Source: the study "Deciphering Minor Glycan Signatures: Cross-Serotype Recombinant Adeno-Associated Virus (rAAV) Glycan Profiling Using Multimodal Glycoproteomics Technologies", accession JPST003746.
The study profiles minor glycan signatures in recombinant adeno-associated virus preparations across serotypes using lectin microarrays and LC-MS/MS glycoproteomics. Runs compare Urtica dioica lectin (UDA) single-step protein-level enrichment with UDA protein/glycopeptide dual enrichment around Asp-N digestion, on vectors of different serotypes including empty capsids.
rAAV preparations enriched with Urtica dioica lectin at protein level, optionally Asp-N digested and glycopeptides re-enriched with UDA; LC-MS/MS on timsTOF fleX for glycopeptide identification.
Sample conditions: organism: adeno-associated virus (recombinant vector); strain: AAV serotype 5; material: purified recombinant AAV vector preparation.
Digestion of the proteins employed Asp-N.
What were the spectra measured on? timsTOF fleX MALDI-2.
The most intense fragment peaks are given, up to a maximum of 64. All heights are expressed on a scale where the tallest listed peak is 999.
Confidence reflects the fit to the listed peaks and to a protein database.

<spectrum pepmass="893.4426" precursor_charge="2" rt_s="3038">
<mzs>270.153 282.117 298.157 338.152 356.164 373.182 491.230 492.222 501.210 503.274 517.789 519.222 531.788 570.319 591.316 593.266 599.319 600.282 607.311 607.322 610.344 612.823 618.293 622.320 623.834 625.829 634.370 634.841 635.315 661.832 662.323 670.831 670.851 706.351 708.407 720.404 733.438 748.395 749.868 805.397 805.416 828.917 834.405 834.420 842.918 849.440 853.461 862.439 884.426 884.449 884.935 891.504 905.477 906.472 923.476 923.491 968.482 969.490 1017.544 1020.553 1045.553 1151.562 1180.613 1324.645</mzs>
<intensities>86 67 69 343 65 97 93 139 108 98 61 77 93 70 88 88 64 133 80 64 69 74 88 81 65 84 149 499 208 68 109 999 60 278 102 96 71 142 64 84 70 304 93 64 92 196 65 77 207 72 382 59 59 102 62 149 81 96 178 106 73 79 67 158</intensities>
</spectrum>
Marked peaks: 373.182 b3, 492.222 internal GRYD, 519.222 b4-NH3, 531.788 b9²⁺, 607.322 a5, 618.293 b5-NH3, 625.829 y12²⁺, 635.315 b5, 661.832 b11-H2O²⁺, 662.323 b11-NH3²⁺, 670.831 b11²⁺, 720.404 a6, 748.395 b6, 749.868 b13²⁺, 828.917 y15²⁺, 849.440 b7, 884.426 prec-H2O²⁺, 884.935 prec-NH3²⁺, 906.472 b8, 1045.553 b9-NH3, 1151.562 y11
Top candidate: ESRYVLTGRYDSAPAT [98%]
Precursor error: +0.7 ppm
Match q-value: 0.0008
Termini: one end was not made by the enzyme
Order not fixed by the main ion series: S2-R3, Y10-D11, S12-A13, P14-T16